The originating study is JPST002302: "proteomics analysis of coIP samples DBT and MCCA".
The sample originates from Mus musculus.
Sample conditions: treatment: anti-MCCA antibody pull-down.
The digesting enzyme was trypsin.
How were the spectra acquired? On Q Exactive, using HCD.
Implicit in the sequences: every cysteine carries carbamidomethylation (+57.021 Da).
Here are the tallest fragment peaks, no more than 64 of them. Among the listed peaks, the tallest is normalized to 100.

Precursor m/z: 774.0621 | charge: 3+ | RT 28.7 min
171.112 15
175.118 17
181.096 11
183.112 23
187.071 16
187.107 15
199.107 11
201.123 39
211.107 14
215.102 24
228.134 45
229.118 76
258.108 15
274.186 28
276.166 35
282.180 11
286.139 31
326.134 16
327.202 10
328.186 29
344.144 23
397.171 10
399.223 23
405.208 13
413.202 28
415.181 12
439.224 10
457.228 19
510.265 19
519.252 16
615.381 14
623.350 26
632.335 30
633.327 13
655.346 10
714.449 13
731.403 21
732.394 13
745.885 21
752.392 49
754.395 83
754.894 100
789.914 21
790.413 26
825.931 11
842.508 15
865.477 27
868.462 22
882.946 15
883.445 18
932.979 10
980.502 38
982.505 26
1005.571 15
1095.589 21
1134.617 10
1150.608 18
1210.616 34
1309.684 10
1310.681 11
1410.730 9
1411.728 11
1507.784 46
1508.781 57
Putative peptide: LN(deam)VEVDAAPTVDLNHVLNETR
Estimated probability: 0.60
Neutral mass: 2319.164 Da
Assigned peaks: 754.89 -> y13²⁺+i, 754.40 -> y13²⁺, 229.12 -> b2, 1508.78 -> y13+i, 1507.78 -> y13, 228.13 -> LN internal, 201.12 -> a2, 276.17 -> y2, 1210.62 -> y10, 286.14 -> VDA internal, 632.34 -> y5, 328.19 -> b3, 413.20 -> PTVD internal, 790.41 -> y14²⁺+i, 982.51 -> y8, 215.10 -> N(deam)V internal, 344.14 -> N(deam)VE internal, 868.46 -> y7, 731.40 -> y6, 789.91 -> y14²⁺, 1095.59 -> y9, 745.89 -> y13-NH3²⁺, 457.23 -> b4, 883.45 -> y16²⁺+i, 175.12 -> y1, 187.07 -> DA internal, 326.13 -> N(deam)VE-H2O internal, 519.25 -> y4, 258.11 -> DAA internal, 882.95 -> y16²⁺, 187.11 -> N(deam)V-CO internal, 171.11 -> PT-CO internal, 211.11 -> b2-H2O, 405.21 -> y3, 415.18 -> EVDA internal, 181.10 -> PT-H2O internal, 1310.68 -> y11+i, 1411.73 -> y12+i, 199.11 -> PT internal, 327.20 -> VLN internal, 1309.68 -> y11, 655.35 -> y11²⁺, 1410.73 -> y12